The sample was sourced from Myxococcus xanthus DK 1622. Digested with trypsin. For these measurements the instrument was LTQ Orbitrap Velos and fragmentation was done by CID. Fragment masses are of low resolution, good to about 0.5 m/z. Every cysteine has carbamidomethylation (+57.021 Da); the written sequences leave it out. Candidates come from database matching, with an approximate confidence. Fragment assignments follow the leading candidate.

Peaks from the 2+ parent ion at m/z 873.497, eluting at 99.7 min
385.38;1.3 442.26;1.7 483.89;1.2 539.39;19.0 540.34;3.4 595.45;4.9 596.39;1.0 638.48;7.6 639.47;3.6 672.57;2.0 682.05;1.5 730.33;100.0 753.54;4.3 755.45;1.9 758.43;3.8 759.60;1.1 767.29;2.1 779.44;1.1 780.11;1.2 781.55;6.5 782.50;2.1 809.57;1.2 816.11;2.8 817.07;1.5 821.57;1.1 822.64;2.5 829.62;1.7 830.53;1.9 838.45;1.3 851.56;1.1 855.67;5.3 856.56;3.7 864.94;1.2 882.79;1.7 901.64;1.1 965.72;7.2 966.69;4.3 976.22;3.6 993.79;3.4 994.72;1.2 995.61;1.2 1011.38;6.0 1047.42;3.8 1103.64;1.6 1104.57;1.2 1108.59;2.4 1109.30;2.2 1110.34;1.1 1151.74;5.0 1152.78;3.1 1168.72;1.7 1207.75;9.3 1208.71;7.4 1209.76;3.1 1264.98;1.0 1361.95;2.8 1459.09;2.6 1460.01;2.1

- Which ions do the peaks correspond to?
  539.39 -> y_5, 540.34 -> y_5 M+1, 595.45 -> b_6, 596.39 -> b_6 M+1, 638.48 -> y_6, 639.47 -> y_6 M+1, 730.33 -> y_13 2+, 781.55 -> b_7, 782.50 -> b_7 M+1, 816.11 -> b_15 2+, 993.79 -> b_9, 994.72 -> b_9 M+1, 1108.59 -> b_10, 1151.74 -> y_10, 1152.78 -> y_10 M+1, 1207.75 -> b_11, 1208.71 -> b_11 M+1, 1459.09 -> y_13, 1460.01 -> y_13 M+1

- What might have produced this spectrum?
  MGVPPLWVLDVPGLRP
Confidence: 99%

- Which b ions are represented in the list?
  b6, b7, b9, b10, b11 and b15.